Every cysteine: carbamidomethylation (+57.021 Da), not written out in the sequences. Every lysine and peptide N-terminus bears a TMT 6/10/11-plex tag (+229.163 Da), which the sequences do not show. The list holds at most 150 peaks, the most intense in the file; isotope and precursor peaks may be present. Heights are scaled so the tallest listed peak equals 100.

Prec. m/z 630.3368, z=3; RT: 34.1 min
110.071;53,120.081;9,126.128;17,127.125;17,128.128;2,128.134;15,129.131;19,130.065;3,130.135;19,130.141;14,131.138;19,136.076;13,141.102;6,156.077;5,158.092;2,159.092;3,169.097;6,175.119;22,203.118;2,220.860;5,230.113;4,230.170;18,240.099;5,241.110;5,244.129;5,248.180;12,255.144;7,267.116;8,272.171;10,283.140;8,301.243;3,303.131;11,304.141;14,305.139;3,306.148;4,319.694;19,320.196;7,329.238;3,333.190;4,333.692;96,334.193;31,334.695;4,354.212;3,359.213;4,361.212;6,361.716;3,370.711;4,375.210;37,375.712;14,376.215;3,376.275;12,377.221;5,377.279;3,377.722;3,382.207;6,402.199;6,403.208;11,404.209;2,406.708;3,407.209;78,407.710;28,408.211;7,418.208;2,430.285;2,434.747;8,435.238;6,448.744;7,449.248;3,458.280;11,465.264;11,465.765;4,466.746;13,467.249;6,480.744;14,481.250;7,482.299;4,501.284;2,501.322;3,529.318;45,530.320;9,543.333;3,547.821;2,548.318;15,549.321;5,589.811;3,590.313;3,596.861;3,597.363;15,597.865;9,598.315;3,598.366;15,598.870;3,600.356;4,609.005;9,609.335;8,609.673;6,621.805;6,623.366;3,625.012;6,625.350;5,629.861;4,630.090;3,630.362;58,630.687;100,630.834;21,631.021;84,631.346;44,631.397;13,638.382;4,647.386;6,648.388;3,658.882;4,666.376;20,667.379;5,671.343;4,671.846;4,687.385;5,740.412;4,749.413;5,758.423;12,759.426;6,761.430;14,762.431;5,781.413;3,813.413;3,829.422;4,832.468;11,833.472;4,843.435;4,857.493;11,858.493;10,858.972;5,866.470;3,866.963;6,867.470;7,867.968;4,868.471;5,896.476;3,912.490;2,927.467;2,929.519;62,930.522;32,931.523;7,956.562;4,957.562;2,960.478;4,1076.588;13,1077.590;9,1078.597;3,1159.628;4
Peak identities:
m/z 110.071: H immonium
m/z 120.081: F immonium
m/z 126.128: reporter ion
m/z 127.125: reporter ion
m/z 128.128: reporter ion
m/z 128.134: reporter ion
m/z 129.131: reporter ion
m/z 130.135: reporter ion
m/z 130.141: reporter ion
m/z 131.138: reporter ion
m/z 136.076: Y immonium
m/z 141.102: int PA-CO
m/z 158.092: y1-NH3
m/z 169.097: int PA
m/z 175.119: y1
m/z 230.170: intact tag
m/z 255.144: y2-NH3
m/z 272.171: y2
m/z 283.140: int PAN
m/z 333.692: b4++
m/z 334.193: b4++ isotope
m/z 334.695: b4++ 2nd isotope
m/z 359.213: b1
m/z 382.207: int PANV
m/z 407.209: b5++
m/z 407.710: b5++ isotope
m/z 408.211: b5++ 2nd isotope
m/z 418.208: y3-NH3
m/z 430.285: a2
m/z 435.238: y3
m/z 458.280: b2
m/z 465.264: y8++
m/z 465.765: y8++ isotope
m/z 480.744: b6++
m/z 481.250: b6++ isotope
m/z 501.322: a3
m/z 529.318: b3
m/z 530.320: b3 isotope
m/z 548.318: y4
m/z 549.321: y4 isotope
m/z 609.005: parent-CH4SO+++
m/z 609.335: parent-CH4SO+++ isotope
m/z 609.673: parent-CH4SO+++ 2nd isotope
m/z 621.805: b9++
m/z 638.382: a4
m/z 647.386: y5
m/z 648.388: y5 isotope
m/z 666.376: b4
m/z 667.379: b4 isotope
m/z 671.343: b10++
m/z 671.846: b10++ isotope
m/z 749.413: b5-CH4SO
m/z 761.430: y6
m/z 762.431: y6 isotope
m/z 813.413: b5
m/z 832.468: y7
m/z 833.472: y7 isotope
m/z 896.476: b6-CH4SO
m/z 912.490: y8-NH3
m/z 929.519: y8
m/z 930.522: y8 isotope
m/z 931.523: y8 2nd isotope
m/z 960.478: b6
m/z 1076.588: y9
m/z 1077.590: y9 isotope
m/z 1078.597: y9 2nd isotope
m/z 1159.628: y10-CH4SO
Candidates, best first:
1) EVAHM(+15.99)FPANVIYPR: 99%
Molecular formula: C84[13C]4H134N21[15N]O22S; Theoretical neutral mass: 1887.9868 Da; Explained intensity: 54%; Backbone bonds with an ion: 13 of 13; Protein: BRCT domain-containing protein (E8L03_08605, A0ABX6NEF4); Protein positions: 52-65; Species: Oceanidesulfovibrio marinus

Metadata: Sample source (organism): Oceanidesulfovibrio marinus. The sample: run type: fraction series; strain: CS1; material: cells. The protease used was trypsin. The instrument in this experiment was Q Exactive Plus; ions were fragmented by HCD.